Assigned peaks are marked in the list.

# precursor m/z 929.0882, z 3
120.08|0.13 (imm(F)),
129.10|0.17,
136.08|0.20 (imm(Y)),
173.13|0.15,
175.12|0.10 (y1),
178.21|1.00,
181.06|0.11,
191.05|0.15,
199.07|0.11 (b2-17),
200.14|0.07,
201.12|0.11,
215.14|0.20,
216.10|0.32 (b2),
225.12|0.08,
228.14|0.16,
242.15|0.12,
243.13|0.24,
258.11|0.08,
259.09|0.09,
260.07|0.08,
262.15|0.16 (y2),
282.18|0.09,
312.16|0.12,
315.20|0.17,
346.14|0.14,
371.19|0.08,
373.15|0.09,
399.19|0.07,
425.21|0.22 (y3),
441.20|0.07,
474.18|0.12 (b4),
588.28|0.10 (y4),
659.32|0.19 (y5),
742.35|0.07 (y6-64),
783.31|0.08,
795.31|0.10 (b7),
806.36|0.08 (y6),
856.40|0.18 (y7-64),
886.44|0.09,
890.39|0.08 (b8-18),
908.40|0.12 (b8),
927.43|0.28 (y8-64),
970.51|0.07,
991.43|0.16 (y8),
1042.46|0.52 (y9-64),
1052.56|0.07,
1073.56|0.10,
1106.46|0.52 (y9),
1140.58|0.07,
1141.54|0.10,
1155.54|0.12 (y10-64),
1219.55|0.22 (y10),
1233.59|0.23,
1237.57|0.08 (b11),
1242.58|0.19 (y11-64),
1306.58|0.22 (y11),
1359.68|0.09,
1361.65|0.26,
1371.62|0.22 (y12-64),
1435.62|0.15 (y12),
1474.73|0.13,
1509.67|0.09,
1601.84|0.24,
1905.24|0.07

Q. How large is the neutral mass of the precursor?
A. Evaluating 3 × (m/z − 1.00728) gives 2784.243 Da.

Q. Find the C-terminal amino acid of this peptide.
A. Arginine, written R.

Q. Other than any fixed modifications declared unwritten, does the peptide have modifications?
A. Yes. What should be reported: oxidation on M19.

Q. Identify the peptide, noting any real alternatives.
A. SQEEFSSLIESLESIDANM[Oxidation]AYYSR
ID confidence: 99%

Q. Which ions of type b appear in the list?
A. b2, b4, b7, b8 and b11.

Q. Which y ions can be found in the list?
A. y1, y2, y3, y4, y5, y6, y8, y9, y10, y11 and y12.

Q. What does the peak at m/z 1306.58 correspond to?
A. The peak at m/z 1306.58 is assigned to y11, which represents the last 11 residues (SIDANMAYYSR), charge 1+.